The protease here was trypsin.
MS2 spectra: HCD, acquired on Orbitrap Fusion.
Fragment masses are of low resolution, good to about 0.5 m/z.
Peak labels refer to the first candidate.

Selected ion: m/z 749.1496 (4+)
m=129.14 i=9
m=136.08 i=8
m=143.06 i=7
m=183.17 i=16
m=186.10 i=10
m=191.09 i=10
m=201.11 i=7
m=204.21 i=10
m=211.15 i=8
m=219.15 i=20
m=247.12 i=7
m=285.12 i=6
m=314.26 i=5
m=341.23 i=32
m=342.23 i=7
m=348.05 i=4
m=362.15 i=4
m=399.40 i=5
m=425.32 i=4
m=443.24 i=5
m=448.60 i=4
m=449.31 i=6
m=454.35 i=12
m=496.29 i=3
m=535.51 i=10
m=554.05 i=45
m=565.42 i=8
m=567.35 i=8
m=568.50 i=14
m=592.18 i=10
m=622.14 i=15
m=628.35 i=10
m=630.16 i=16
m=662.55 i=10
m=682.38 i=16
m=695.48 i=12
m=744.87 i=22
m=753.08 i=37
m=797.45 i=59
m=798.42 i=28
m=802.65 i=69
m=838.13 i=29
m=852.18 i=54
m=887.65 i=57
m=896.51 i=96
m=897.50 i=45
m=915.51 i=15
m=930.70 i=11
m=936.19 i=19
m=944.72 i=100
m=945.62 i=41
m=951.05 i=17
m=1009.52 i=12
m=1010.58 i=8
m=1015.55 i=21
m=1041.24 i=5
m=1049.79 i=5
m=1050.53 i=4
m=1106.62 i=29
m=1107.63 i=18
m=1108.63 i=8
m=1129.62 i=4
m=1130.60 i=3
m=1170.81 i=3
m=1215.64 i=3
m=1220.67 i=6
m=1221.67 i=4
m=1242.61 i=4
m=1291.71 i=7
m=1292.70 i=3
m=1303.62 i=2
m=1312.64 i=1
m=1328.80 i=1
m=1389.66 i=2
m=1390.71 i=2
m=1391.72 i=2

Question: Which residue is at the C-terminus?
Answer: It is lysine (K).

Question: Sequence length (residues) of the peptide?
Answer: 27 residues long.

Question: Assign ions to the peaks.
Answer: {"129.14": "y1-H2O", "186.10": "y2-H2O", "204.21": "y2", "219.15": "a2", "247.12": "b2", "341.23": "y3", "399.40": "y7^2+", "454.35": "y4", "554.05": "y10^2+", "565.42": "b10^2+", "567.35": "y5", "568.50": "b15^3+", "592.18": "b16^3+", "622.14": "b11^2+", "630.16": "b17^3+", "662.55": "b18^3+", "682.38": "y6", "695.48": "b12^2+", "753.08": "b13^2+", "797.45": "y7", "798.42": "y7 isotope", "802.65": "b14^2+", "852.18": "b15^2+", "887.65": "b16^2+", "896.51": "y8", "897.50": "y8 isotope", "944.72": "b17^2+", "1009.52": "y9", "1010.58": "y9 isotope", "1049.79": "b19^2+", "1106.62": "y10", "1107.63": "y10 isotope", "1129.62": "b10", "1130.60": "b10 isotope", "1220.67": "y11", "1221.67": "y11 isotope", "1242.61": "b11", "1291.71": "y12", "1292.70": "y12 isotope", "1389.66": "b12", "1390.71": "y13", "1391.72": "y13 isotope"}

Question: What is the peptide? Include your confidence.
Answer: VFGTHTTQKELFDVVANPLVDDLIHGK
Reliability: 0.99
Could also be: none close

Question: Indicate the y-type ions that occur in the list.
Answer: y2, y3, y4, y5, y6, y7, y8, y9, y10, y11, y12 and y13.

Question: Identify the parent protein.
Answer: Kinesin-like protein KIF23 (Kif23, E9Q5G3), residues 78 to 104.

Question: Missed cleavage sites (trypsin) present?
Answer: 1 skipped, after K9.